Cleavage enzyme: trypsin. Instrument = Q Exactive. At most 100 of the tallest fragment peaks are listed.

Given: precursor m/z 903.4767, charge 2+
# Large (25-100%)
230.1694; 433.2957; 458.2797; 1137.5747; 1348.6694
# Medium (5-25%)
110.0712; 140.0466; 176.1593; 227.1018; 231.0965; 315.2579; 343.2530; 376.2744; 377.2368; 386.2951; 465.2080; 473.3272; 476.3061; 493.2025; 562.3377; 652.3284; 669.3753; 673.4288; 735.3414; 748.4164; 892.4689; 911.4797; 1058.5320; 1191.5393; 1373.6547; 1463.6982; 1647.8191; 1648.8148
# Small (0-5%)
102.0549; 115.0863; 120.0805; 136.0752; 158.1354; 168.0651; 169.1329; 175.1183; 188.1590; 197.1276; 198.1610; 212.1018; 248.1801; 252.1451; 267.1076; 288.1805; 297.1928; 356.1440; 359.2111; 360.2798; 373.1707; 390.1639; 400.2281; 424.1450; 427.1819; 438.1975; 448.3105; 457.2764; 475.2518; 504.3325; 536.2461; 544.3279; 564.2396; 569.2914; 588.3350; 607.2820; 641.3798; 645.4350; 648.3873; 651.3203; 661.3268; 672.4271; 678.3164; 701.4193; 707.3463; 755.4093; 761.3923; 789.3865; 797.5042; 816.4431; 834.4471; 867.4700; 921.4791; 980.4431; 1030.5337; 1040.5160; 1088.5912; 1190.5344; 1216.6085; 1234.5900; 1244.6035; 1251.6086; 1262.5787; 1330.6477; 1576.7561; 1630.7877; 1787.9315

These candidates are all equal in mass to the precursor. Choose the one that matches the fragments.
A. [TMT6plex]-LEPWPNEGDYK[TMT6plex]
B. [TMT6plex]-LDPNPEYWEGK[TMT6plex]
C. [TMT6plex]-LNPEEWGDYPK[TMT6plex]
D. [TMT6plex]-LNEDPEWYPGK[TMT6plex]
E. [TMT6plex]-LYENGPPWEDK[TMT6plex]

B fits best. Ion matches (b and y): 3 for A, 17 for B, 4 for C, 5 for D and 3 for E.

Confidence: high, 99%
Annotation:
102.0549,Imm-E
136.0752,Imm-Y
212.1018,internal PN
227.1018,internal PE
230.1694,whole tag
315.2579,a1
343.2530,b1
376.2744,y1
390.1639,internal PEY
433.2957,y2
438.1975,internal PNPE
458.2797,b2
544.3279,y3-H2O
562.3377,y3
569.2914,y7^2
641.3798,a4
669.3753,b4
748.4164,y4
911.4797,y5
1030.5337,a7
1040.5160,y6
1058.5320,b7
1137.5747,y7
1216.6085,a8
1234.5900,y8-NH3
1244.6035,b8
1251.6086,y8
1330.6477,y9-H2O
1348.6694,y9
1373.6547,b9
1463.6982,y10